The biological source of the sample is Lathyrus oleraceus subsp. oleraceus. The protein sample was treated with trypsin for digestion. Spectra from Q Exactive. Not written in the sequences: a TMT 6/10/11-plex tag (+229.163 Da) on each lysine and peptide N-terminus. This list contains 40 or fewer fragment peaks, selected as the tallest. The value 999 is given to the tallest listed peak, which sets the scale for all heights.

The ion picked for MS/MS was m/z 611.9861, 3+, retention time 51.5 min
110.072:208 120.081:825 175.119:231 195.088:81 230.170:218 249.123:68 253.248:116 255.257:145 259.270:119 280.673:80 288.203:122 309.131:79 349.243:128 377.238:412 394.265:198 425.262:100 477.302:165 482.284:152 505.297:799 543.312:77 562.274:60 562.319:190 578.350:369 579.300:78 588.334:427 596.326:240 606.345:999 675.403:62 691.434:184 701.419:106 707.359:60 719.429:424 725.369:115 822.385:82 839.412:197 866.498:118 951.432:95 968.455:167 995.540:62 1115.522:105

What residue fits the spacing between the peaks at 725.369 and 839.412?
Gap 114.043: asparagine (N), residue mass 114.043.

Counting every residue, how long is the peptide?
It has 13 residues.

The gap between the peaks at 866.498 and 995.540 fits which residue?
Taking the difference yields 129.042, in agreement with glutamate (E), residue mass 129.043.

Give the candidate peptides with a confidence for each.
FQTLFENENGHIR
Estimated confidence: confident, 99%

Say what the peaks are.
175.119 y1
288.203 y2
425.262 y3
482.284 y4
596.326 y5
725.369 y6
839.412 y7
968.455 y8
1115.522 y9
377.238 b1
505.297 b2
606.345 b3
719.429 b4
866.498 b5
995.540 b6
579.300 y5-NH3
707.359 y6-H2O
822.385 y7-NH3
951.432 y8-NH3
588.334 b3-H2O
701.419 b4-H2O
349.243 a1
477.302 a2
578.350 a3
691.434 a4
195.088 int GH
309.131 int NGH
110.072 immonium H
120.081 immonium F
230.170 whole tag

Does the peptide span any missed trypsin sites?
Missed cleavages: none.